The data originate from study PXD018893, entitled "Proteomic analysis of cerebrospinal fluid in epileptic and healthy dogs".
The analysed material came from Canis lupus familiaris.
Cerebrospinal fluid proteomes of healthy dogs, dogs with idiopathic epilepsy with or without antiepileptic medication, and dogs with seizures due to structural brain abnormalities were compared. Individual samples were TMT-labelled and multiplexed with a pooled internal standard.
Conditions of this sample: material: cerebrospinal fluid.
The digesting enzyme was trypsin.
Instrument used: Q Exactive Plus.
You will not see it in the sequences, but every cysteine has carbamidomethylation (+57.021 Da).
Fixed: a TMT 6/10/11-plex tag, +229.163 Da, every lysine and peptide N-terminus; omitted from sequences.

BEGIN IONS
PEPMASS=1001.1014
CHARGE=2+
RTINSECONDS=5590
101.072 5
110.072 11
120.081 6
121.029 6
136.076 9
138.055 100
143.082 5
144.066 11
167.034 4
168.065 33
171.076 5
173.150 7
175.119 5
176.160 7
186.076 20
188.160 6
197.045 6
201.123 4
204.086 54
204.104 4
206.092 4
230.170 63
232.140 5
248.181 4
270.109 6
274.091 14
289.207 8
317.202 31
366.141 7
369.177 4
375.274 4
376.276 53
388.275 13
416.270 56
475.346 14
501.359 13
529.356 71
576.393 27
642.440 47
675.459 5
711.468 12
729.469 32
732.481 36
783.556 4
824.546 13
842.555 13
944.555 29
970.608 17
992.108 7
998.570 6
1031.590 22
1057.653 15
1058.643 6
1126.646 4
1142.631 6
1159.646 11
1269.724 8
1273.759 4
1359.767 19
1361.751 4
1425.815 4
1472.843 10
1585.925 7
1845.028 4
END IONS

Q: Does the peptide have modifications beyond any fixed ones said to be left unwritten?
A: None.

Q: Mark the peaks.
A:
m/z 376.276: y(1) +K
m/z 475.346: y(2) +V
m/z 576.393: y(3) +T
m/z 675.459: y(4) +V
m/z 732.481: y(5) +G
m/z 944.555: y(7) +PD
m/z 1031.590: y(8) +S
m/z 1159.646: y(9) +Q
m/z 1359.767: y(11) +SI
m/z 1472.843: y(12) +I
m/z 1585.925: y(13) +I
m/z 317.202: b(1) +S
m/z 416.270: b(2) +V
m/z 529.356: b(3) +I
m/z 642.440: b(4) +I
m/z 729.469: b(5) +S
m/z 842.555: b(6) +I
m/z 970.608: b(7) +Q
m/z 1057.653: b(8) +S
m/z 1269.724: b(10) +PD
m/z 1425.815: b(12) +GV
m/z 1142.631: y(9)-NH3
m/z 711.468: b(5)-H2O
m/z 824.546: b(6)-H2O
m/z 289.207: a(1)
m/z 388.275: a(2)
m/z 501.359: a(3)
m/z 992.108: precursor-H2O²⁺
m/z 201.123: IS internal
m/z 270.109: PDG internal
m/z 369.177: PDGV internal
m/z 101.072: imm. Q
m/z 230.170: intact tag

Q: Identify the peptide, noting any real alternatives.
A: SVIISIQSPDGVTVK [confident, 99%]

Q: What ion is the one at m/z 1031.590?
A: The ion observed at m/z 1031.590 is y(8). It represents the last 8 residues (SPDGVTVK), charge 1+.

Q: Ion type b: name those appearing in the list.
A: b1, b2, b3, b4, b5, b6, b7, b8, b10 and b12.

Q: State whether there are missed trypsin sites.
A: There are none.